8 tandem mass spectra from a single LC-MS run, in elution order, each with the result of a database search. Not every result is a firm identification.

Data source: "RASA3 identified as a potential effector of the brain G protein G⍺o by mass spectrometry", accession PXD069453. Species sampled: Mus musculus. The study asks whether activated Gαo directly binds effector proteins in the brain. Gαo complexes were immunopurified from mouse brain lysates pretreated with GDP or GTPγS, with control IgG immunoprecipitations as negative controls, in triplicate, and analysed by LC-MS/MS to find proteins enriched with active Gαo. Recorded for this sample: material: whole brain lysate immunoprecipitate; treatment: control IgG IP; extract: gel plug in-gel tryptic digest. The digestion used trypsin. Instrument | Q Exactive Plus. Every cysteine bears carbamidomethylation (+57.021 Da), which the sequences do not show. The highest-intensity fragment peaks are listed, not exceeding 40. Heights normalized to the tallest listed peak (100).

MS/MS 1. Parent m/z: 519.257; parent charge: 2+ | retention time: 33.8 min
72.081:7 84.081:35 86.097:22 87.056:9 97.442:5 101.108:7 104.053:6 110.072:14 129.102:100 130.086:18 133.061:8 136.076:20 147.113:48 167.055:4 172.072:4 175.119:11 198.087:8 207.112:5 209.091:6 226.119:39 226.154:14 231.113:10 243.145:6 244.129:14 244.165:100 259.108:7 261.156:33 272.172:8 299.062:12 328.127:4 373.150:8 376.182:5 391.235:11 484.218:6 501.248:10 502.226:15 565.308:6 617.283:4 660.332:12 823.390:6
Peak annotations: none
Possible identities: no confident match

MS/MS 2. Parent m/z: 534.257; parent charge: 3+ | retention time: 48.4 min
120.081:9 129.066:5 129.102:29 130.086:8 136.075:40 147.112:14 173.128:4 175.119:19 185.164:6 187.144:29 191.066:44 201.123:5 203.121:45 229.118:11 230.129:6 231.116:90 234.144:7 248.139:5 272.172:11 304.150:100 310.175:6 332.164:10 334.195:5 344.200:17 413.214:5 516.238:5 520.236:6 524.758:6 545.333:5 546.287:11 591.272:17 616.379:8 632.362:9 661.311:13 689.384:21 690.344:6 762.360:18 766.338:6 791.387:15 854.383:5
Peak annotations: none
Possible identities: unidentified

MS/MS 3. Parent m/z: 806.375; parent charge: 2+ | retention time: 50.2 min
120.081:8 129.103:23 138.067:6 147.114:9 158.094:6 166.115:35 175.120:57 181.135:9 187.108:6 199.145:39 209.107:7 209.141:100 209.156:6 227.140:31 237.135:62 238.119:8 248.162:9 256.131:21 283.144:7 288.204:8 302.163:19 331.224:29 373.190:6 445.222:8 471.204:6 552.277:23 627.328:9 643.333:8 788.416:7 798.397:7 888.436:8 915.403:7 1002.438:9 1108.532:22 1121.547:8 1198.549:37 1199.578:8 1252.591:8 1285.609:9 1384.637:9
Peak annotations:
158.094 y(1)-NH3
175.120 y(1)
238.119 b(3)-H2O
256.131 b(3)
915.403 y(8)
1002.438 y(9)
1198.549 y(11)
1285.609 y(12)
Possible identities:
#1 ASPASPVSPSDCPSPR - 80%

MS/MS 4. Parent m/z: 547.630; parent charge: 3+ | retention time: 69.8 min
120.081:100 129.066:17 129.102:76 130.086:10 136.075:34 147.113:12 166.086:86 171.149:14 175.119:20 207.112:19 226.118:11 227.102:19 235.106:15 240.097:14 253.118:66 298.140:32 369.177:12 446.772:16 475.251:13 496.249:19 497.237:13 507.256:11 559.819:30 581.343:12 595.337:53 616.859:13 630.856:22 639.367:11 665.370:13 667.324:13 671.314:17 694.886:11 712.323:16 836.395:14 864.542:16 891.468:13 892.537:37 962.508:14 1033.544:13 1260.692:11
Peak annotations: none
Possible identities: no peptide assigned

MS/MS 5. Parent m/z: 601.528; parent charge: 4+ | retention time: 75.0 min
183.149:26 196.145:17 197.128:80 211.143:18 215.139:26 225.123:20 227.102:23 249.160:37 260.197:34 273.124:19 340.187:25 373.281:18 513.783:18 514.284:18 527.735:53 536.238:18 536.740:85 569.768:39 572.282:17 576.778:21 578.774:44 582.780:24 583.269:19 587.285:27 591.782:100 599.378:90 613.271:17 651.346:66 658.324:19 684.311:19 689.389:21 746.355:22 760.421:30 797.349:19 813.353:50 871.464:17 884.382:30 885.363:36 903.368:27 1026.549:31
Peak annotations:
225.123 b(2)-NH3
260.197 y(2)
373.281 y(3)
572.282 b(5)-H2O
599.378 y(5)
797.349 b(7)-NH3
Possible identities:
#1 QLNSFHSVM(+15.99)CQHGM(+15.99)DPELIK - 60%

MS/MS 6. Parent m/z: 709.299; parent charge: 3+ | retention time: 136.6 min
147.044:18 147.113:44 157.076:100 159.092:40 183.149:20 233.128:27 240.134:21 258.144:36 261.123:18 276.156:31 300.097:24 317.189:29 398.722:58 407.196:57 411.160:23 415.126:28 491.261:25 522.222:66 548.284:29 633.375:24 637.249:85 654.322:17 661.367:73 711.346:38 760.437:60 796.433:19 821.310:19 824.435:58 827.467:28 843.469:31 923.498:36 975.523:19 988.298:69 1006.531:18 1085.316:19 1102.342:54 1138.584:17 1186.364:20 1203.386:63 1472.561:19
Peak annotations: none
Possible identities: no reliable match

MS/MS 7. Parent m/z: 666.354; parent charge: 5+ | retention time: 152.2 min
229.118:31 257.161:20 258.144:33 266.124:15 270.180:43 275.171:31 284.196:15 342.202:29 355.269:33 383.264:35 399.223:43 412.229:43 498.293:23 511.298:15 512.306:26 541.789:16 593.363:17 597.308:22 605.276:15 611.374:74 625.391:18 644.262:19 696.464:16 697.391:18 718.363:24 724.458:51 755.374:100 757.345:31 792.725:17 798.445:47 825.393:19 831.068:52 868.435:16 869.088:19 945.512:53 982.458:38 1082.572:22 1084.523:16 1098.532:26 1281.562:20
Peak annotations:
229.118 int(LD)
257.161 y(2)-H2O
258.144 y(2)-NH3
266.124 int(QH)
270.180 b(3)
275.171 y(2)
284.196 int(GIL)
342.202 int(ILD)
355.269 a(4)
383.264 b(4)
399.223 int(GILD)
412.229 y(3)
511.298 y(4)
541.789 y(9) 2+
593.363 b(6)-H2O
597.308 y(10)-NH3 2+
611.374 b(6)
696.464 a(7)
697.391 y(6)
724.458 b(7)
755.374 y(13) 2+
792.725 y(20) 3+
798.445 y(7)
831.068 y(21) 3+
945.512 y(8)
1082.572 y(9)
Possible identities:
#1 LVGILDILDEENRLPQPSDQHFTSVVHQK - 99%

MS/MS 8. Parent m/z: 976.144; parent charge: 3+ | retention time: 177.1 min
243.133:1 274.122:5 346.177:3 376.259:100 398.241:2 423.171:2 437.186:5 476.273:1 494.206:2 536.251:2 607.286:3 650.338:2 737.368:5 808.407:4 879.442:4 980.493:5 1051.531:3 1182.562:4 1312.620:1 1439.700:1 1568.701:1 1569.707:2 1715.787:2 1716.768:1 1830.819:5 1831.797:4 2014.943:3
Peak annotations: none
Possible identities: no reliable match